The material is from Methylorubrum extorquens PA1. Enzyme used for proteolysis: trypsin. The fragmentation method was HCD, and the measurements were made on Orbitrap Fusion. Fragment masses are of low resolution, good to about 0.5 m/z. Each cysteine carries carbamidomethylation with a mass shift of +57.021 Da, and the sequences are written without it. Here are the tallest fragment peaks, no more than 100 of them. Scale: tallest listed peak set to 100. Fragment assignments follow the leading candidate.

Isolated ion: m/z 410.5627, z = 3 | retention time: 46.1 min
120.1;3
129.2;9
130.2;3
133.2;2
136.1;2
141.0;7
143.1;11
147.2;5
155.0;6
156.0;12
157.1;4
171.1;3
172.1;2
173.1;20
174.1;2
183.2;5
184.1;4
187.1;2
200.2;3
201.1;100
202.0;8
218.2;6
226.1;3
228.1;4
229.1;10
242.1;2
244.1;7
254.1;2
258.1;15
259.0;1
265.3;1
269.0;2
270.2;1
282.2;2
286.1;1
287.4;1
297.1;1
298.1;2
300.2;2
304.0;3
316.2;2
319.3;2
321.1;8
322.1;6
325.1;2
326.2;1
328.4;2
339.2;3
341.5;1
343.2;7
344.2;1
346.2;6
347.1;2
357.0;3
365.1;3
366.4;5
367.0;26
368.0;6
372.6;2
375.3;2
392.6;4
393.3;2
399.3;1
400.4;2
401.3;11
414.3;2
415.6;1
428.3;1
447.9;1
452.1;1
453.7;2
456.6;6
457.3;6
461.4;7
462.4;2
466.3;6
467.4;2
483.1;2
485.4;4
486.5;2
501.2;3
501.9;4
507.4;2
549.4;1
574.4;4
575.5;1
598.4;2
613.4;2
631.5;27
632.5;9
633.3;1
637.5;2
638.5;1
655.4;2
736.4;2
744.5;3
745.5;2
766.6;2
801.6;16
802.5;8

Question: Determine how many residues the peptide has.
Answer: It has 12 residues.

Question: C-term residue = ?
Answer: The residue is lysine (K).

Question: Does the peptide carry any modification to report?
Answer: The answer is no.

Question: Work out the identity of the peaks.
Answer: 147.2 is y1 | 218.2 is y2 | 346.2 is y3 | 461.4 is y4 | 574.4 is y5 | 631.5 is y6 | 744.5 is y7 | 801.6 is y8 | 229.1 is b2 | 129.2 is y1-H2O | 282.2 is b3-H2O | 201.1 is a2 | 401.3 is y8(2+) or a4 | 462.4 is y4 isotope | 575.5 is y5 isotope | 632.5 is y6 isotope | 745.5 is y7 isotope | 802.5 is y8 isotope

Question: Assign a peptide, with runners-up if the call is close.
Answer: DIAEGLGLDKAK
Confidence in the match: 99%
Other candidates: none in contention

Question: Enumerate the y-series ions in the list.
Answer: y1, y2, y3, y4, y5, y6, y7 and y8.

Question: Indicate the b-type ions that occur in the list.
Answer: b2.

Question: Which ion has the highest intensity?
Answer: m/z 201.1 is due to a2, that is, the first 2 residues (DI), charge 1+, minus CO.